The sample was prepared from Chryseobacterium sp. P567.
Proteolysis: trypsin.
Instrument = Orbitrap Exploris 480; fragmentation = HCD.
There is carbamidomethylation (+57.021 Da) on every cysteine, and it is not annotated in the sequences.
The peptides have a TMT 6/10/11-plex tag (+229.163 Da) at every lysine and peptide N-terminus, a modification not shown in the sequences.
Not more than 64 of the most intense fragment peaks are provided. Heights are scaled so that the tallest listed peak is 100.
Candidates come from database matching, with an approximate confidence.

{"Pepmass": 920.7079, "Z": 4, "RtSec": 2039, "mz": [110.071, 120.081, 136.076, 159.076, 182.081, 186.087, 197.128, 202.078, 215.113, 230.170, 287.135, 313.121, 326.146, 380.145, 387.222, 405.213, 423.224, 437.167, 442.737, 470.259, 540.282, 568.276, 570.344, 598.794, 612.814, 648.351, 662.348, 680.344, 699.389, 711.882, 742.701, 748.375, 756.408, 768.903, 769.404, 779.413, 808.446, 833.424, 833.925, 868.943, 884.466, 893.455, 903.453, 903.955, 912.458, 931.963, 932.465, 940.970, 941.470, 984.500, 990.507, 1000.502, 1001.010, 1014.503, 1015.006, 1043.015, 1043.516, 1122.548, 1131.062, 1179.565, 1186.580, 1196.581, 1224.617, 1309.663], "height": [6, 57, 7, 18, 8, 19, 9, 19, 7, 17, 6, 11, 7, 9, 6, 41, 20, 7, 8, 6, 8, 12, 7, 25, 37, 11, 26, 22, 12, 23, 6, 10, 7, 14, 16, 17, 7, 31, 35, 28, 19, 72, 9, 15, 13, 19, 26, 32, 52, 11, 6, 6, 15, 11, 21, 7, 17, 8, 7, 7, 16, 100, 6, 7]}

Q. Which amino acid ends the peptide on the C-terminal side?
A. Y (tyrosine).

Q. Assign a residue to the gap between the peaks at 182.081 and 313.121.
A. The spacing of 131.040 matches methionine (M), whose residue mass is 131.040.

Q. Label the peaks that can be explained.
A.
ion	m/z
y1	182.081
y2	313.121
y6	984.500
y8	1196.581
y8^2	598.794
y9	1309.663
b4	680.344
b5	779.413
b6	893.455
b7	990.507
b9	1224.617
b9^2	612.814
b10^2	662.348
b11^2	711.882
b12^2	768.903
b13^2	833.424
b14^2	868.943
b15^2	912.458
b16^2	940.970
b17^2	1014.503
b18^2	1043.015
b15-H2O^2	903.453
b16-H2O^2	931.963
int(AS)	159.076
int(GQ)	186.087
int(TGQ)	287.135
int(PDK)	570.344
int(PDKE)	699.389
int(PDKEG)	756.408
int(PDKEGQ)	884.466
immonium H	110.071
immonium F	120.081
immonium Y	136.076
tag ion	230.170
b12^2 isotope	769.404
b13^2 isotope	833.925
b15-H2O^2 isotope	903.955
b16-H2O^2 isotope	932.465
b16^2 isotope	941.470
b17^2 isotope	1015.006
b18^2 isotope	1043.516

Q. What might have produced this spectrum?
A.
1. GYTEVNPPHVVNEASGFGTGQLPDKEGQMY, 99%

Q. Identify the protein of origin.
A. Serine--tRNA ligase (EU348_13285, A0A411DP65, Chryseobacterium indologenes), residues 192 to 221; number of other genes with the same peptide: 2.

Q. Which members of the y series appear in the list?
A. y1, y2, y6, y8 and y9.

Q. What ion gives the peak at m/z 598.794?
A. The signal at m/z 598.794 is annotated y8^2: the last 8 residues (PDKEGQMY), charge 2+.